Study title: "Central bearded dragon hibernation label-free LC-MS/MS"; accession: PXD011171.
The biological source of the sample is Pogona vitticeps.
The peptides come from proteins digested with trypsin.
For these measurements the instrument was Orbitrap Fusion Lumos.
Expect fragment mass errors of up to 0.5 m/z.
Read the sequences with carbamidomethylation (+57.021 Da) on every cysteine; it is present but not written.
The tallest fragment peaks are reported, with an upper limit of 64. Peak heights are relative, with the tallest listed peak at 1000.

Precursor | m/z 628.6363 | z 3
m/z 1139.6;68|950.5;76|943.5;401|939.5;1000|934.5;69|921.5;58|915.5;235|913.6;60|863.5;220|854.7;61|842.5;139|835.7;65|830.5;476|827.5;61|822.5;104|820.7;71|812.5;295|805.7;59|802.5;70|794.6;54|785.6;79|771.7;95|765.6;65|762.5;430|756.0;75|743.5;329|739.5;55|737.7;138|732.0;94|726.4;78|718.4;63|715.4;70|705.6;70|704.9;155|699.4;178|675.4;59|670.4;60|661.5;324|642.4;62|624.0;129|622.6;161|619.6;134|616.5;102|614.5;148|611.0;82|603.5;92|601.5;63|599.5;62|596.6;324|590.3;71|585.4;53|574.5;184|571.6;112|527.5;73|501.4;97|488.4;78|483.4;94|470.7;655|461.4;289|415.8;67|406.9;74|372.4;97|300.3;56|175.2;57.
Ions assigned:
175.2	y1 +R
461.4	y4 +SQA
574.5	y5 +I
661.5	y6 +S
762.5	y7 +T
863.5	y8 +T
950.5	y9 +S
488.4	b4
619.6	b5 +M
934.5	b8 +SNN
756.0	b14++
372.4	b3-NH3
601.5	b5-H2O
802.5	b7-H2O
603.5	b11-H2O++
ID: MKEVMSNNSTTSISQAR (0.99)
Precursor mass error: -0.3 ppm
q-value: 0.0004
Protein match: Guanine nucleotide-binding protein subunit gamma (GNG4, A0A6J0T275)
Protein positions: 1-17
Organism: Pogona vitticeps
Observed mass: 1882.887 Da